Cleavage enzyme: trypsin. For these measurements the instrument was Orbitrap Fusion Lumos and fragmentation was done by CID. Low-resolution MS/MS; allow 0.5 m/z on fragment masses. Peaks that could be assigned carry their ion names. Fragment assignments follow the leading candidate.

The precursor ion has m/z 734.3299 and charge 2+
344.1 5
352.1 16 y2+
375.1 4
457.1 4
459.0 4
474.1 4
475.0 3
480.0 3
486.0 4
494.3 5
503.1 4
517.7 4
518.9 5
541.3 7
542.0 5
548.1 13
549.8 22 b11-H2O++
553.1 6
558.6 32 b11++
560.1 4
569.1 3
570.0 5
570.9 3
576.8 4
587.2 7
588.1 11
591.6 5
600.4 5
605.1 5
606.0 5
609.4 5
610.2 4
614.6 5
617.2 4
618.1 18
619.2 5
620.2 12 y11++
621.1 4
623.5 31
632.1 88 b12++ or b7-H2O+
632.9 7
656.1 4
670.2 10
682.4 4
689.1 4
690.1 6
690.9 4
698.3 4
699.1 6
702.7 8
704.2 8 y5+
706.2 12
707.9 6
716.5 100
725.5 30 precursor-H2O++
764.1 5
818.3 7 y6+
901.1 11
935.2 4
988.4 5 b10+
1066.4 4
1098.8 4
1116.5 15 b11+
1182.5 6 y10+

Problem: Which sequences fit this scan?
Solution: NNGGGHLNHSQFW, 0.99

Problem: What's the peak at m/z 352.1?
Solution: What appears at m/z 352.1 is y2+, namely the last 2 residues (FW), charge 1+.

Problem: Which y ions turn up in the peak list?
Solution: y2, y5, y6, y10 and y11.

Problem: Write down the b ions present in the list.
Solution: b10 and b11.